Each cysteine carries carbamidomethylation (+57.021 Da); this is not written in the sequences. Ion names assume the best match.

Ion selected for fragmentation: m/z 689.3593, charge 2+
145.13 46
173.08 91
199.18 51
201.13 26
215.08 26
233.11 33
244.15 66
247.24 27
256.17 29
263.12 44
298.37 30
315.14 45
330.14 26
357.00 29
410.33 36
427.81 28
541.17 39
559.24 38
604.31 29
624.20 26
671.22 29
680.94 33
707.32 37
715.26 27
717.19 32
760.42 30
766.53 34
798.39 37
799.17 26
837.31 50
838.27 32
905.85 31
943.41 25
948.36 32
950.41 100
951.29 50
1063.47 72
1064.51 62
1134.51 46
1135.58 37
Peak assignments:
a2: 145.13
b2: 173.08
b3: 244.15
b4: 315.14
b6: 541.17
y6: 837.31
y6 isotope: 838.27
y7: 950.41
y7 isotope: 951.29
y8: 1063.47
y9: 1134.51
y9 isotope: 1135.58
Leading candidate: TAAALLDQFYEK[Label:13C(6)15N(2)] (uncertain)

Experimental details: Taxonomy: Sus scrofa domesticus. Porcine articular cartilage explants were injured (cut) or left uninjured and cultured to study how damaged cartilage surfaces integrate. Newly synthesized proteins were labelled by pulsed SILAC (heavy arginine and lysine for 7 days after a light pre-culture) and the integration tissue was analysed by proteomics. Sample details: material: articular cartilage explant; medium: SILAC DMEM with 10% dialyzed FBS, heavy arginine and lysine. Enzymatic digestion was performed using trypsin. Instrument used: Orbitrap Fusion Lumos. Fragmentation used: HCD. The fragment scans are low resolution (about ±0.5 m/z).